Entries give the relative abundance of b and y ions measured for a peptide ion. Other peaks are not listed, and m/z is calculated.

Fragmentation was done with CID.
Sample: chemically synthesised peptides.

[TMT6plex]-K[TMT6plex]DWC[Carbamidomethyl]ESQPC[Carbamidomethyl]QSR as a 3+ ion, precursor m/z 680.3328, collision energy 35
262.151/1 = y2
294.218/4 = b1 2+
324.150/3 = y5 2+
351.731/100 = b2 2+
390.210/2 = y3
431.695/1 = y7 2+
444.771/8 = b3 2+
524.786/17 = b4 2+
550.240/3 = y4
576.232/16 = y9 2+
587.428/4 = b1
589.307/31 = b5 2+
632.823/22 = b6 2+
647.293/46 = y5
669.272/5 = y10 2+
696.853/36 = b7 2+
702.455/6 = b2
745.379/2 = b8 2+
775.352/7 = y6
825.394/5 = b9 2+
862.384/22 = y7
888.534/2 = b3
889.424/7 = b10 2+
932.940/14 = b11 2+
991.426/9 = y8
1151.457/5 = y9
1177.608/2 = b5
1264.640/1 = b6
1337.536/26 = y10
1392.698/4 = b7
1452.563/2 = y11

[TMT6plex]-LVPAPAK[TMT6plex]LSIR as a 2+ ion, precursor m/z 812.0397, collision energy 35
343.254/27 = b1
442.323/43 = b2
488.319/1 = y4
507.337/2 = y7 2+
539.375/1 = b3
591.382/18 = y9 2+
610.413/4 = b4
624.926/2 = b8 2+
640.916/10 = y10 2+
668.442/1 = b9 2+
724.984/4 = b10 2+
778.502/3 = b6
1013.667/7 = y7
1084.704/2 = y8
1135.760/1 = b7
1181.757/100 = y9
1248.844/1 = b8
1280.825/16 = y10
1448.960/5 = b10

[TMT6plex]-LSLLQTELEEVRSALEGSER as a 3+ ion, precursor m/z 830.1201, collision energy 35
343.254/14 = b1
391.194/4 = y3
430.286/23 = b2
448.215/39 = y4
502.760/2 = y9 2+
543.370/29 = b3
552.294/68 = y10 2+
577.258/7 = y5
616.815/34 = y11 2+
656.454/29 = b4
681.336/9 = y12 2+
690.342/16 = y6
737.878/59 = y13 2+
761.379/12 = y7
784.513/34 = b5
802.400/52 = y14 2+
848.411/29 = y8
852.924/9 = y15 2+
864.491/18 = b13 2+
885.561/21 = b6
900.009/14 = b14 2+
916.953/14 = y16 2+
956.551/32 = b15 2+
973.495/48 = y17 2+
1004.512/4 = y9
1014.603/39 = b7
1021.073/48 = b16 2+
1030.037/32 = y18 2+
1049.583/9 = b17 2+
1073.553/100 = y19 2+
1093.099/11 = b18 2+
1103.580/7 = y10
1127.687/16 = b8
1157.621/93 = b19 2+
1232.623/2 = y11
1256.730/23 = b9
1385.773/23 = b10
1484.841/4 = b11
1640.942/2 = b12

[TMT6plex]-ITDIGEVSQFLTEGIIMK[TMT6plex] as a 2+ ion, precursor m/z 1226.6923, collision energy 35
343.254/6 = b1
376.276/38 = y1
444.302/11 = b2
507.316/19 = y2
559.329/100 = b3
620.400/31 = y3
672.413/32 = b4
704.907/1 = y10 2+
729.434/18 = b5
733.484/13 = y4
790.506/38 = y5
858.477/59 = b6
919.548/22 = y6
947.531/5 = y15 2+
957.545/42 = b7
1005.045/5 = y16 2+
1020.596/39 = y7
1044.578/20 = b8
1133.680/32 = y8
1172.636/28 = b9
1280.749/31 = y9
1319.704/26 = b10
1408.807/22 = y10
1432.788/21 = b11
1495.839/51 = y11
1533.836/7 = b12
1594.908/28 = y12
1662.879/14 = b13
1719.900/9 = b14
1723.950/5 = y13
1780.972/34 = y14
1832.984/15 = b15
1894.056/27 = y15
1946.068/8 = b16

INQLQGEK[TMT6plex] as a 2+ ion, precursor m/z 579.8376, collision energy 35
228.134/4 = b2
345.703/2 = y4 2+
356.193/19 = b3
376.276/28 = y1
466.274/30 = y6 2+
469.277/23 = b4
505.318/10 = y2
523.296/16 = y7 2+
562.340/100 = y3
597.336/19 = b5
654.357/3 = b6
690.398/43 = y4
783.400/12 = b7
803.482/20 = y5
931.541/4 = y6